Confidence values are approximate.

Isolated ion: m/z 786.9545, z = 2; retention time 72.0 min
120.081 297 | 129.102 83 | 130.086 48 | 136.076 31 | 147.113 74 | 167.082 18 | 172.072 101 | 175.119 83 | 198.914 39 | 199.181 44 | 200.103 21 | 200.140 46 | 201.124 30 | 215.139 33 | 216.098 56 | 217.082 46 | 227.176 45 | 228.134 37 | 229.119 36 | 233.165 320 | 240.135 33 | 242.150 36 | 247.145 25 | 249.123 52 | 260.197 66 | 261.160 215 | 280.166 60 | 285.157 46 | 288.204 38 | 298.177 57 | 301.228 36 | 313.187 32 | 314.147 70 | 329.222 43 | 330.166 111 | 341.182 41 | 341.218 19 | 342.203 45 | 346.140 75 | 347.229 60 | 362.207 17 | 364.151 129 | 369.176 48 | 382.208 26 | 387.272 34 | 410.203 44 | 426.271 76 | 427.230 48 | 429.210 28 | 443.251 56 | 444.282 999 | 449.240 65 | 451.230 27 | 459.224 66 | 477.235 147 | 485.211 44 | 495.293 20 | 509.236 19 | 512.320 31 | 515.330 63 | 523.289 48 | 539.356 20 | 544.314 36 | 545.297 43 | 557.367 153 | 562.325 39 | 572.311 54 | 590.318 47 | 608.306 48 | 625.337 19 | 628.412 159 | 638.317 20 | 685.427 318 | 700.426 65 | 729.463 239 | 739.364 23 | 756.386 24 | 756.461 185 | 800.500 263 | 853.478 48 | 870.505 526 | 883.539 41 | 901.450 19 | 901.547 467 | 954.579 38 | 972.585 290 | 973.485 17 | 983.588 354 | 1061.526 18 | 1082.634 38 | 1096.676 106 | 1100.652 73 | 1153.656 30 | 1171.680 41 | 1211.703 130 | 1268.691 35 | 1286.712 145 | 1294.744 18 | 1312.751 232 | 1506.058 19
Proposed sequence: IFTDLLNAGALPSLK 99%
Molecular formula: C73H121N17O21 | Intensity explained: 64% | Neutral mass: 1571.894 Da | Residues whose order the peaks leave open: I1-F2, G9-A10
Fragment assignments: {"120.081": "immonium F", "129.102": "y1-H2O", "130.086": "y1-NH3", "147.113": "y1", "199.181": "internal LL-CO", "200.103": "internal AGA", "200.140": "internal LN-CO", "201.124": "internal SL", "217.082": "internal TD", "227.176": "internal LL", "228.134": "internal LN", "229.119": "internal DL", "233.165": "a2", "242.150": "internal GAL", "249.123": "internal FT", "260.197": "y2", "261.160": "b2", "280.166": "internal LPS-H2O", "298.177": "internal LPS", "313.187": "internal AGAL", "314.147": "internal NAGA", "329.222": "y3-H2O", "330.166": "internal TDL", "341.218": "internal LLN", "342.203": "internal DLL", "346.140": "internal FTD-H2O", "347.229": "y3", "362.207": "b3", "364.151": "internal FTD", "426.271": "y4-H2O", "443.251": "internal TDLL", "444.282": "y4", "449.240": "a4", "459.224": "b4-H2O", "477.235": "b4", "539.356": "y5-H2O", "557.367": "y5", "562.325": "a5", "572.311": "b5-H2O", "590.318": "b5", "685.427": "y7", "756.461": "y8", "853.478": "y9-NH3", "870.505": "y9", "983.588": "y10", "1096.676": "y11", "1211.703": "y12", "1294.744": "y13-H2O", "1312.751": "y13"}

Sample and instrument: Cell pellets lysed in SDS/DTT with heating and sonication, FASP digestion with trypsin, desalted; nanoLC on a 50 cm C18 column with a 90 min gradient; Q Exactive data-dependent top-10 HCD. Protein cleavage by trypsin. The mass spectrometer used for acquisition was Q Exactive.